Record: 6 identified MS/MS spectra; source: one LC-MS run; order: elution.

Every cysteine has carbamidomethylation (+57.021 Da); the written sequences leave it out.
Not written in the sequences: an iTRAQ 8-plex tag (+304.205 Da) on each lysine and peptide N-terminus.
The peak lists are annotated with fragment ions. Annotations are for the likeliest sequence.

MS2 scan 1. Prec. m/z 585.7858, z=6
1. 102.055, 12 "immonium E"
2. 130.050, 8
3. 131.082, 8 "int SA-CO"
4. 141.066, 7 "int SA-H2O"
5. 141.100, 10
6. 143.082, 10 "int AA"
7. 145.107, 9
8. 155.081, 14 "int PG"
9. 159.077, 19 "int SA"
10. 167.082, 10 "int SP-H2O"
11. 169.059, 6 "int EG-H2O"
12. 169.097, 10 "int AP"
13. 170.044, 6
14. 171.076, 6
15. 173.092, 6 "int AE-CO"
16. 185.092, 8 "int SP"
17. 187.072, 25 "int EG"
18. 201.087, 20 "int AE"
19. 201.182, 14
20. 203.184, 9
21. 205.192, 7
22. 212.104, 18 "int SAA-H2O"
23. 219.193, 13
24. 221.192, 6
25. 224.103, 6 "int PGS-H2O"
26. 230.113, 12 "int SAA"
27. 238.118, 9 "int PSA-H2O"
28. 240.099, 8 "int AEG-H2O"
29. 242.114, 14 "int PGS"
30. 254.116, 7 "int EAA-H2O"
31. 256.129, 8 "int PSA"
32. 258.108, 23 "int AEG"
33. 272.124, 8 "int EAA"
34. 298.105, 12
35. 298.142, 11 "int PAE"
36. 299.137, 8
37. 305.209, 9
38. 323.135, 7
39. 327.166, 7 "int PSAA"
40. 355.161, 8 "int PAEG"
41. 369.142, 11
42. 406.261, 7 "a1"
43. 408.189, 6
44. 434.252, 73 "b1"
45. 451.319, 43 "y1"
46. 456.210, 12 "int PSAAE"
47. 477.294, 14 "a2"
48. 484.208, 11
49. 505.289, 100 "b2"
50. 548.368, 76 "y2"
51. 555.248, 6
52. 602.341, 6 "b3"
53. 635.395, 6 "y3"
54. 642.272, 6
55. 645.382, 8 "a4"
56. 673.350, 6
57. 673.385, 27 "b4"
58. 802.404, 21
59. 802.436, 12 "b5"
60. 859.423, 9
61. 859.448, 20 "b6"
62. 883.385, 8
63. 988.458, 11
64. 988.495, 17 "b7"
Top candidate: EAPAEGEAAEPGSPSAAEGEAASAASSTSSPK
ID confidence: fairly high, 90%
Other candidates: none close

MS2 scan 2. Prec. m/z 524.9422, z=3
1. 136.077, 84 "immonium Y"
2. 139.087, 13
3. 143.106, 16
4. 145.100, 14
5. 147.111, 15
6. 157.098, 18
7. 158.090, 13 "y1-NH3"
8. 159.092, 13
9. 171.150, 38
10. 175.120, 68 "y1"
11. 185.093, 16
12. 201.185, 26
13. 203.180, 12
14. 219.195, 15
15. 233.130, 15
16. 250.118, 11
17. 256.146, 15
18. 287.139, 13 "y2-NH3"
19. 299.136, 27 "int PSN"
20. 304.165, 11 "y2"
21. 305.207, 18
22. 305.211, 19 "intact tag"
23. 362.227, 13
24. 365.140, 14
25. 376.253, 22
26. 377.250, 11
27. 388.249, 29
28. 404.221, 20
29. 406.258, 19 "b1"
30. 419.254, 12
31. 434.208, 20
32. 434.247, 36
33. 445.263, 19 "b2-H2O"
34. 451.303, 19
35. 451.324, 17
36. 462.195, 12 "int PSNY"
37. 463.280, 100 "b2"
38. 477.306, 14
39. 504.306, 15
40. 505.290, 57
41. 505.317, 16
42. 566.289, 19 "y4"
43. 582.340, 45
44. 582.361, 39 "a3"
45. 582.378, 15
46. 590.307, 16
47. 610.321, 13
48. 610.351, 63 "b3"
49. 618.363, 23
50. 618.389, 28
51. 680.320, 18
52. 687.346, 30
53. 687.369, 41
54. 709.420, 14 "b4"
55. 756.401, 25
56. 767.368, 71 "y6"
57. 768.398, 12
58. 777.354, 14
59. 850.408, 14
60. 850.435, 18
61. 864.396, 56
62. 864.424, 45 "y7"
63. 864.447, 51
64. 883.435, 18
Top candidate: TGFVPSNYVER
ID confidence: high, 99%
Other candidates: none close

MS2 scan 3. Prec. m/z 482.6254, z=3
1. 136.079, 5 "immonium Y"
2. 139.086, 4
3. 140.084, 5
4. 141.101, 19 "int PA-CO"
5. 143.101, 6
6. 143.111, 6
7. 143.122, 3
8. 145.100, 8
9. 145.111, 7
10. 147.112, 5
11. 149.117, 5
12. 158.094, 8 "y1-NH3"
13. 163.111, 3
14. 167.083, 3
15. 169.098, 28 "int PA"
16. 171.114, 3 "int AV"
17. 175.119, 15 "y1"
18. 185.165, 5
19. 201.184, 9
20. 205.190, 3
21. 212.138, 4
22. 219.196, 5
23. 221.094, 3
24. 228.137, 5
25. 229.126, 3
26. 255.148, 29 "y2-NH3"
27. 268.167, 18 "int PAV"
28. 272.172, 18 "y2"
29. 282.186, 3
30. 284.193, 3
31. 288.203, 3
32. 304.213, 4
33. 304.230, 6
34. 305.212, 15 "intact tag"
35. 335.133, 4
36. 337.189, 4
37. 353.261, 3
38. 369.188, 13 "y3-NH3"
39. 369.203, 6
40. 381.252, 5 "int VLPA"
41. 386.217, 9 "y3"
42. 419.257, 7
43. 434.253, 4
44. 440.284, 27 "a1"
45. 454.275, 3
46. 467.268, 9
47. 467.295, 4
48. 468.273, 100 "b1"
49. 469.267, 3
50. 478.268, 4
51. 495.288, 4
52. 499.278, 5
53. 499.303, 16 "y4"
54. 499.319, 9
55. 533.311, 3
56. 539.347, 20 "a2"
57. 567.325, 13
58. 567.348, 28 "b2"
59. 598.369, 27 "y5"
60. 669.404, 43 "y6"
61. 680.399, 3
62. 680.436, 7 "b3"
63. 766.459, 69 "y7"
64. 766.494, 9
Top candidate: YVLPAVLNPR
ID confidence: high, 99%
Other candidates: none close

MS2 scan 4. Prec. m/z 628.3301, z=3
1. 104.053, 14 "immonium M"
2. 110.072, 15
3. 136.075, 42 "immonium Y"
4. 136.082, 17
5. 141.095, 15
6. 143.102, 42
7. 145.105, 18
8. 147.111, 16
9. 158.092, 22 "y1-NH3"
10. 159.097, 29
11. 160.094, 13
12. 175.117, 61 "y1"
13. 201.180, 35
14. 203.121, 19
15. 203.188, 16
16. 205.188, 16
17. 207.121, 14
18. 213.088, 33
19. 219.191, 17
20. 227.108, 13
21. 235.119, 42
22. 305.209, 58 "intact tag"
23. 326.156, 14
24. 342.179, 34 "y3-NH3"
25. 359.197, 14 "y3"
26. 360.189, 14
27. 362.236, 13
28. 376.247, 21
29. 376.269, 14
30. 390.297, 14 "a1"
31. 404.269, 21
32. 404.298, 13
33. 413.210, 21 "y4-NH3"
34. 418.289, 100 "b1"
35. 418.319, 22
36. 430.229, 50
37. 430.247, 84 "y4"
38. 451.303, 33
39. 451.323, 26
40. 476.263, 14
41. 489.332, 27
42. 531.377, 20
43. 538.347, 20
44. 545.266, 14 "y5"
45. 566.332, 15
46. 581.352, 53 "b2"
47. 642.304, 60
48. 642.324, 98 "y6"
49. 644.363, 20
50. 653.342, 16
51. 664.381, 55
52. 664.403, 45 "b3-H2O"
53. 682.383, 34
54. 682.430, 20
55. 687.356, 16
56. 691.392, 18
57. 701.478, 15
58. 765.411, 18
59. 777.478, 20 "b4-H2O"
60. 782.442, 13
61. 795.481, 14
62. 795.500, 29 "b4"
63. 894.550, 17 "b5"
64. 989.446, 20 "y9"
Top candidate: LYTLVMTDPDAPSR
ID confidence: high, 99%
Other candidates: none close

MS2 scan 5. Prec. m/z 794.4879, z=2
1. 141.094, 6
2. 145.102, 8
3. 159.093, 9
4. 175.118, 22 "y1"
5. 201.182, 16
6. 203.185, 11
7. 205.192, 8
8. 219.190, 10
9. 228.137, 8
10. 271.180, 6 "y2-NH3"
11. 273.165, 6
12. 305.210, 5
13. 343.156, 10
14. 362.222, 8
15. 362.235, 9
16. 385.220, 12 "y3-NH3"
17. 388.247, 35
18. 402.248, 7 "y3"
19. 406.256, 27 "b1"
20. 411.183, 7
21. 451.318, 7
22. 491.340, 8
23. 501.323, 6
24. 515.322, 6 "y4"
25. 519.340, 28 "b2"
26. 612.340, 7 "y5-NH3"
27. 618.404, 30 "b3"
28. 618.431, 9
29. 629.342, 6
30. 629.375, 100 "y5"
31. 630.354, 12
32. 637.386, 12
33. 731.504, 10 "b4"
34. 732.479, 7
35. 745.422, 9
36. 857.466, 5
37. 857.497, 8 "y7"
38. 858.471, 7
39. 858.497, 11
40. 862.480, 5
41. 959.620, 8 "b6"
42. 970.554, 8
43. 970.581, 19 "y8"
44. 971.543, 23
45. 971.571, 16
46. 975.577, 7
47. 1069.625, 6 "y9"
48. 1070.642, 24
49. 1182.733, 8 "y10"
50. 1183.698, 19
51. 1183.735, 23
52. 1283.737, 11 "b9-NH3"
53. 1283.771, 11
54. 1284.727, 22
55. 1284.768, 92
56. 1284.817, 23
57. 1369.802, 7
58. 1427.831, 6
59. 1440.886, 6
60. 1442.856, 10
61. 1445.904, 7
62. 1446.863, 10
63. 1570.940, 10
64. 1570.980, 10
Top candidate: TLVLLDNLNLR
ID confidence: high, 99%
Other candidates: none close

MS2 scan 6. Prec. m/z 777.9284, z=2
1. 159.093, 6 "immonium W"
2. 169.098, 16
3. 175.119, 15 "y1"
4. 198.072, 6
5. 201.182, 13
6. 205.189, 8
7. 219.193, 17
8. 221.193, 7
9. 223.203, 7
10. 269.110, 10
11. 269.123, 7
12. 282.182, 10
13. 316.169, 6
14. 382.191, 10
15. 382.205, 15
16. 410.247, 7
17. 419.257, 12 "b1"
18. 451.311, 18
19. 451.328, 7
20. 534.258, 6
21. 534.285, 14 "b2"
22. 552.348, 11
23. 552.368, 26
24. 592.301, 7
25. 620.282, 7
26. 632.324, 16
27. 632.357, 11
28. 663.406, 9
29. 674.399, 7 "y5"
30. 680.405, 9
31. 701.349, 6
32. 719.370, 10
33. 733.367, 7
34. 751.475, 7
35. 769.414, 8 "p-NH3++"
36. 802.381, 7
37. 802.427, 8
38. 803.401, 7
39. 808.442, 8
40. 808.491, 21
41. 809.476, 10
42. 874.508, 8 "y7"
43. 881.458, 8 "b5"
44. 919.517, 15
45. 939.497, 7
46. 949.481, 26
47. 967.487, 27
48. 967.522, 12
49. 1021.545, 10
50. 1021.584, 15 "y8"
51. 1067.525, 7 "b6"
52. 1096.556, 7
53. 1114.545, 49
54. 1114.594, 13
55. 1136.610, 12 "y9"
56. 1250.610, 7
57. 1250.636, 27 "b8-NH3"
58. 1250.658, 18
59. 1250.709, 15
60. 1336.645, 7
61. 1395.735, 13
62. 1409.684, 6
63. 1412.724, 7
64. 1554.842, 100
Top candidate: NDFSIWSILR
ID confidence: high, 99%
Other candidates: none close

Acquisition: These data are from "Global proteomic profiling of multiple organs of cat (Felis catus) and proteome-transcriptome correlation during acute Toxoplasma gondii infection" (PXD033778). Material from Felis catus was analysed. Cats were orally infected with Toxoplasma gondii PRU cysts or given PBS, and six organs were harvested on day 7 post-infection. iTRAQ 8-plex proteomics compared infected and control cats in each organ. Sample conditions: time: 7 days post-infection. Peptides were generated by digestion with trypsin. Source instrument: TripleTOF 5600.